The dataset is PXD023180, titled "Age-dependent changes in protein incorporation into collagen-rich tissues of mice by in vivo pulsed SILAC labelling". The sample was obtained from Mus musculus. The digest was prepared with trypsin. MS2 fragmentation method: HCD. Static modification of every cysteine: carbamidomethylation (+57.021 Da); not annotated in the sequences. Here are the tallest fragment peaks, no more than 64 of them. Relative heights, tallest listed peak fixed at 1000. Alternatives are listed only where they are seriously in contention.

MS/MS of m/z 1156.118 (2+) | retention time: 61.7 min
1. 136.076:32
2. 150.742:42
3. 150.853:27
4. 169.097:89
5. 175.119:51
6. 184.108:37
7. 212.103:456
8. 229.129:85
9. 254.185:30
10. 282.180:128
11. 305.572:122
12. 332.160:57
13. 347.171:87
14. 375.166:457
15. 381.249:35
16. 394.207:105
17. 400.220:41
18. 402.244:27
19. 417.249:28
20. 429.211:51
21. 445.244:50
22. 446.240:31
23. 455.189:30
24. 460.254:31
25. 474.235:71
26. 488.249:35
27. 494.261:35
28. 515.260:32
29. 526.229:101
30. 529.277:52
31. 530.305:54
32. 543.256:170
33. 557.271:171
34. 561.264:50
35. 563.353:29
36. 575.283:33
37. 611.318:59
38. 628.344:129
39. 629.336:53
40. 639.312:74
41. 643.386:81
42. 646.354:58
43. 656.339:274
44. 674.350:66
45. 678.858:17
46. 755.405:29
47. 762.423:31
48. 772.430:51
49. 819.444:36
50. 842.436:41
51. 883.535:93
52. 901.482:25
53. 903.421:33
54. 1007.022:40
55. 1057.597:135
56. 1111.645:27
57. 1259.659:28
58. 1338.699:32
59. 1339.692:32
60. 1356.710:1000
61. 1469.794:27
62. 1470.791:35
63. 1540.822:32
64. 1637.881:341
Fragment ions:
136.08: imm Y
169.10: b2-H2O
175.12: y1
184.11: internal PN-CO
212.10: internal PN
282.18: b3-H2O
332.16: internal YPA
375.17: internal PNY
402.24: y3
445.24: internal YPAI
488.25: internal LPNY
494.26: b5-NH3
530.31: y4
543.26: internal PNYPA
643.39: y5
646.35: a6
656.34: b6-H2O
674.35: b6
678.86: y12++
755.41: y6-NH3
772.43: y6
819.44: y15++
842.44: b8
1057.60: y9
1259.66: y11
1338.70: y12-H2O
1339.69: y12-NH3
1356.71: y12
1469.79: y13
1470.79: y13 isotope
1540.82: y14
1637.88: y15
Peptide call: VSLPNYPAIPSDATLEIQNLR (firm)
Modified residues: none | Elemental formula: C103H167N27O33 | Share of listed intensity explained: 68% | Bonds covered: 11 of 20 | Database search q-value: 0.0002 | Protein's organism: Mus musculus